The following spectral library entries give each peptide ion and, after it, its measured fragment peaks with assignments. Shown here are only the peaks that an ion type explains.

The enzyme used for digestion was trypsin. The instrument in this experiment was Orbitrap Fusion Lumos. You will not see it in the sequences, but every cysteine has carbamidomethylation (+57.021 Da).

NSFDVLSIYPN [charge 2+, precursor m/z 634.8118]
120.080	24	imm. F
133.061	5	y1
136.076	25	imm. Y
174.087	6	a2
183.113	6	int(LS-H2O)
185.165	13	int(VL-CO)
201.124	10	int(LS)
202.082	5	b2
213.087	11	y2-NH3
213.160	11	int(VL)
230.114	100	y2
233.129	7	int(YP-CO)
261.123	5	int(YP)
350.137	5	int(SFD)
393.178	12	y3
464.178	14	b4
745.350	6	b7-H2O
Conf.: 0.99